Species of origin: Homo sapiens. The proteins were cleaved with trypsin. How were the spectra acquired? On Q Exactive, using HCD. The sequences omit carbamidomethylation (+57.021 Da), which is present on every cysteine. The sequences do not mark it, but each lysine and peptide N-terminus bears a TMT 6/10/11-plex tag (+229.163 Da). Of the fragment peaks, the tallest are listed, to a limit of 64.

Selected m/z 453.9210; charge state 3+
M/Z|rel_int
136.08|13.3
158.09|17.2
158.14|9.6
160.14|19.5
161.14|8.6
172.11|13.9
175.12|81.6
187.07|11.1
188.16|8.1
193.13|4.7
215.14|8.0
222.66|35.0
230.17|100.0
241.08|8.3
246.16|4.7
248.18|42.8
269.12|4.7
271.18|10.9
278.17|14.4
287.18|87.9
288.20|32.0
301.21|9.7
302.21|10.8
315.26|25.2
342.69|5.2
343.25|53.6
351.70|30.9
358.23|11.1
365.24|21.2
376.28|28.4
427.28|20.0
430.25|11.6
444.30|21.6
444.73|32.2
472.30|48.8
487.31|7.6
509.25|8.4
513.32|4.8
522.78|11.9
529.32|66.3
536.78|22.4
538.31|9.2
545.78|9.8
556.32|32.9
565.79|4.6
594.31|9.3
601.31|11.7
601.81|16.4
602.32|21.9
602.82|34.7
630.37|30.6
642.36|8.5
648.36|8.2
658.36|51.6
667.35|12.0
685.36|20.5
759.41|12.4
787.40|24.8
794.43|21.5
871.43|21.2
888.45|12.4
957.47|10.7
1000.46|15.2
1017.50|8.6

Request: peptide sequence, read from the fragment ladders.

The precursor ion at m/z 453.9210 carries charge 3+, so its neutral mass is 1358.741 Da.

y ladder, starting at 19.018 for water plus a proton, read from the C-terminus:
y1 175.12: +156.10 = R
y2 288.20: +113.08 = L/I
y3 444.30: +156.10 = R
y(n) 759.41: +315.11 = a gap that could be E + W
y(n) 888.45: +129.04 = E
y(n) 1017.50: +129.05 = E
Remainder from the last y ion to MH+: 342.25 = L/I with the terminal +229.16

Starting from a proton (1.007), the b series reads from the N-terminus:
b1 343.25: +342.24 = L/I with the terminal +229.16
b2 472.30: +129.05 = E
b(n) 658.36: +186.06 = a gap that could be W, or A + D, or E + G
b(n) 787.40: +129.04 = E

Given the precursor mass, the b ion at 658.36 and the y ion at 759.41 break bonds that are 57.01 apart: G
Given the precursor mass, the b ion at 787.40 and the y ion at 444.30 break bonds that are 129.06 apart: E

Peptide matched to the spectrum: LEEGEERLR, computed mass 1358.736 Da. Caveat: nothing in these steps tells L from I.

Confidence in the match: near certain
Explained peaks: y_1-NH3 at 158.09, y_1 at 175.12, internal EG at 187.07, y_3++ at 222.66, intact tag at 230.17, y_2-NH3 at 271.18, y_4-H2O++ at 278.17, y_4++ at 287.18, y_2 at 288.20, a_1 at 315.26, y_5-H2O++ at 342.69, b_1 at 343.25, y_5++ at 351.70, y_3-NH3 at 427.28, y_3 at 444.30, y_7++ at 444.73, b_2 at 472.30, y_8++ at 509.25, b_7++ at 536.78, y_4-NH3 at 556.32, a_4 at 630.37, b_4 at 658.36, y_5-NH3 at 685.36, y_6 at 759.41, b_5 at 787.40, y_7-NH3 at 871.43, y_7 at 888.45, y_8-NH3 at 1000.46, y_8 at 1017.50